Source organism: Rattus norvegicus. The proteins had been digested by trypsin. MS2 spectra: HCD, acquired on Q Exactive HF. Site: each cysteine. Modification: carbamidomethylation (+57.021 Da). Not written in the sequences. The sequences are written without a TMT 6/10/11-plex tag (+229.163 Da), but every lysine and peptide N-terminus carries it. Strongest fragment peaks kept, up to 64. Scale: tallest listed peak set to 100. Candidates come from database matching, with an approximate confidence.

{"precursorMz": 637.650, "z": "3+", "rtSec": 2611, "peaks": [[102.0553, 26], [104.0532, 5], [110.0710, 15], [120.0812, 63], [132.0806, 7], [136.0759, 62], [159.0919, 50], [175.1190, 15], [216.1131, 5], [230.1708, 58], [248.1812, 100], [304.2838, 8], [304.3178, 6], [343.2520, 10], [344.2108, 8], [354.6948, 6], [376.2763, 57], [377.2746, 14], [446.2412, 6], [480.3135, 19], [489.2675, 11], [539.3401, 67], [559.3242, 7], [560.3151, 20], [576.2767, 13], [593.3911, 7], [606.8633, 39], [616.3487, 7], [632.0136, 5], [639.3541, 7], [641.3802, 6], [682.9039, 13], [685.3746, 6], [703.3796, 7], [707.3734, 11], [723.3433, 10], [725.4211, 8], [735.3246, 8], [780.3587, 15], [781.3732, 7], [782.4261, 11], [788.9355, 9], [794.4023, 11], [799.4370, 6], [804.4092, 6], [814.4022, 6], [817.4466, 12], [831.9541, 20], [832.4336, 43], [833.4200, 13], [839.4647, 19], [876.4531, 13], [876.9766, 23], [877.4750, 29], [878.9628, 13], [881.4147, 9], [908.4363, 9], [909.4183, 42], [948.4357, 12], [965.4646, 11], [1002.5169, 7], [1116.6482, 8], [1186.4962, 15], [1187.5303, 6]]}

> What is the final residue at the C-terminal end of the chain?
Lysine (K)

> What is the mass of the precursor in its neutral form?
Neutral mass: 1909.928 Da; formula: (m/z − 1.00728) × 3.

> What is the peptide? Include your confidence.
DGSSFGEYGGWYK (prob. 0.99)

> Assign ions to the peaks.
376.28 y_1 +K
539.34 y_2 +Y
725.42 y_3 +W
782.43 y_4 +G
839.46 y_5 +G
1002.52 y_6 +Y
576.28 b_4
723.34 b_5 +F
780.36 b_6 +G
909.42 b_7 +E
354.69 y_3-NH3^2+
881.41 a_7
102.06 Imm-E
120.08 Imm-F
136.08 Imm-Y
159.09 Imm-W
230.17 cleaved tag

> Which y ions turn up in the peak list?
y1, y2, y3, y4, y5 and y6.

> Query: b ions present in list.
b4, b5, b6 and b7.